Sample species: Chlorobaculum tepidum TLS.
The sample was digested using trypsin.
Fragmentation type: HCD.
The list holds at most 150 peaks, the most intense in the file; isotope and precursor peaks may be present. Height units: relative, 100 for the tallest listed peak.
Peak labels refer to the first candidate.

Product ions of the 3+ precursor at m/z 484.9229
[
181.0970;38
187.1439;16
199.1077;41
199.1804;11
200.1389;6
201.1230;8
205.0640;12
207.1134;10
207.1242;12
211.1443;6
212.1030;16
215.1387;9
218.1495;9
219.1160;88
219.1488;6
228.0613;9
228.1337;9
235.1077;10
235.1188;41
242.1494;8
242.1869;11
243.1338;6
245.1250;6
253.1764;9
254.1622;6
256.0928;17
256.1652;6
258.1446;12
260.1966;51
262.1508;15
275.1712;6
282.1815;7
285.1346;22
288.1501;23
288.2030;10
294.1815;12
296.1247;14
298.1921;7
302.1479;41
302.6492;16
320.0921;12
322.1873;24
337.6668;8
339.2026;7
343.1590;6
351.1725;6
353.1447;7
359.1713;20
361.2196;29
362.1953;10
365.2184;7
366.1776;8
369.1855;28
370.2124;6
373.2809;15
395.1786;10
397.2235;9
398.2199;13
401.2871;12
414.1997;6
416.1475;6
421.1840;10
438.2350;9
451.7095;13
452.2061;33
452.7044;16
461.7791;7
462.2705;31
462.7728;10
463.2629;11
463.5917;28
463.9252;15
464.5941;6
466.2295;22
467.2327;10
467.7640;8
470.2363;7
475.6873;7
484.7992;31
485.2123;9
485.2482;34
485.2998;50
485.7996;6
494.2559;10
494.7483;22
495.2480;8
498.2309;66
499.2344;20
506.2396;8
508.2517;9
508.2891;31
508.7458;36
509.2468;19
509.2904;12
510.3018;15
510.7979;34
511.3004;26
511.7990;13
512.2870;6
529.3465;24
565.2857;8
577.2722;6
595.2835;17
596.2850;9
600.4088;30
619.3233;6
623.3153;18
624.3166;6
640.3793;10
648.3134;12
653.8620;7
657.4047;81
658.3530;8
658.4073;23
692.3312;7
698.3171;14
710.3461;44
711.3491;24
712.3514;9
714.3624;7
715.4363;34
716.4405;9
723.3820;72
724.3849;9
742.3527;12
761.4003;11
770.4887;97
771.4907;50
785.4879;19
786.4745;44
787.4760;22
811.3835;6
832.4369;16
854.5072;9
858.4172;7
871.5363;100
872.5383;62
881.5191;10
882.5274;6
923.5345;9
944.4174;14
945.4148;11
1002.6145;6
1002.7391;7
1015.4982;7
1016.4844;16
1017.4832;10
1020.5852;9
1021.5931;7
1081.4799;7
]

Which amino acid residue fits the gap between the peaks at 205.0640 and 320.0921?
Gap of 115.0281 observed, consistent with residue mass 115.0269 for aspartate (D).

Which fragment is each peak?
* 187.1439 = y3++
* 205.0640 = b2
* 242.1869 = y2-H2O
* 256.0928 = b3-CH4SO
* 260.1966 = y2
* 320.0921 = b3
* 373.2809 = y3
* 462.2705 = y9++
* 462.7728 = y9++ M+1
* 463.5917 = p-CH4SO+++
* 463.9252 = p-CH4SO+++ M+1
* 466.2295 = b5-CH4SO
* 467.2327 = b5-CH4SO M+1
* 475.6873 = b10-NH3++
* 510.7979 = y10++
* 511.3004 = y10++ M+1
* 511.7990 = y10++ M+2
* 600.4088 = y6
* 715.4363 = y7
* 716.4405 = y7 M+1
* 786.4745 = y8
* 787.4760 = y8 M+1
* 923.5345 = y9
* 1016.4844 = b11-CH4SO
* 1017.4832 = b11-CH4SO M+1
* 1020.5852 = y10
* 1021.5931 = y10 M+1

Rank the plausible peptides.
M[+15.9949]GDIPHAN[+0.9840]GGLLLK
Match probability: 0.99

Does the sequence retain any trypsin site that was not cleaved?
It has none.

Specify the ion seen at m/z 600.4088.
m/z 600.4088: y6, the last 6 residues (GGLLLK), charge 1+.

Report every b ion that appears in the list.
b2 and b3.

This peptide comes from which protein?
Probable phosphoketolase (CT1524, Q8KCA0), residues 359 to 372.